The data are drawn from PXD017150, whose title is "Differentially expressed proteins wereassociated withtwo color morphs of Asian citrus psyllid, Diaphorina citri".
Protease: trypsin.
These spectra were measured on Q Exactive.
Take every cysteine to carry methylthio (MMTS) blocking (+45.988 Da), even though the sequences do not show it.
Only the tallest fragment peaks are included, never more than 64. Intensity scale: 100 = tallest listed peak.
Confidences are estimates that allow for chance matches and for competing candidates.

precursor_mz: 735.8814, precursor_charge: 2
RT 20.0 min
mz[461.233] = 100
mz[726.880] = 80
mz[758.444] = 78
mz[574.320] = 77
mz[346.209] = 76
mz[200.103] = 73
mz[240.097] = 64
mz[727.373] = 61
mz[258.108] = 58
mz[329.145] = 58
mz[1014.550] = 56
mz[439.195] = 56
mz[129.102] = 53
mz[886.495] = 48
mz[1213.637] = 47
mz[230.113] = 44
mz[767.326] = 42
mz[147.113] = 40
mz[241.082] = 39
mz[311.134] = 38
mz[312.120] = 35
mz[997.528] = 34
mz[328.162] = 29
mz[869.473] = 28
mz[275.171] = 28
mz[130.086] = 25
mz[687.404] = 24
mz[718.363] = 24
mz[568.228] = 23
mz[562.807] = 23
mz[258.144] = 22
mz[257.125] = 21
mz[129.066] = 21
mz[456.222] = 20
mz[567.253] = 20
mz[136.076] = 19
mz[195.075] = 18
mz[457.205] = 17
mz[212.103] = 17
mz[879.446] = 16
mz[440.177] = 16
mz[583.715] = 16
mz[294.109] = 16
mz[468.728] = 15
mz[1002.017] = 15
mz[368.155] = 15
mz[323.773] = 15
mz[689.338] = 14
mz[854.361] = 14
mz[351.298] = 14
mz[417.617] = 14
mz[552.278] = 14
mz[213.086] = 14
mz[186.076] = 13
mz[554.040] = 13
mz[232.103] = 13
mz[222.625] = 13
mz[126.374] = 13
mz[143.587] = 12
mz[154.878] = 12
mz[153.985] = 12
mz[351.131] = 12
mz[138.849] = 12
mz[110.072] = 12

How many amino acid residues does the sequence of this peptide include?
Residues: 13.

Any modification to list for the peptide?
Modifications to report: none.

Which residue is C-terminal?
Lysine (K)

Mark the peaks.
y1: 147.113
y2: 275.171
y3: 346.209
y4: 461.233
y5: 574.320
y6: 687.404
y7: 758.444
y8: 886.495
y9: 1014.550
y11: 1213.637
b2: 258.108
b3: 329.145
b4: 457.205
y1-H2O: 129.102
y1-NH3: 130.086
y2-NH3: 258.144
y8-NH3: 869.473
y9-NH3: 997.528
y10-H2O++: 562.807
b2-H2O: 240.097
b2-NH3: 241.082
b3-H2O: 311.134
b3-NH3: 312.120
b4-H2O: 439.195
b4-NH3: 440.177
b5-H2O: 567.253
b5-NH3: 568.228
b7-NH3: 767.326
a2: 230.113
precursor-H2O++: 726.880
precursor-NH3++: 727.373
int(AQ): 200.103
int(QQ): 257.125
int(AQQ): 328.162
int(AQQQ): 456.222

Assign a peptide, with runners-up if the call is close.
QEAQQQAIIDAQK (99%)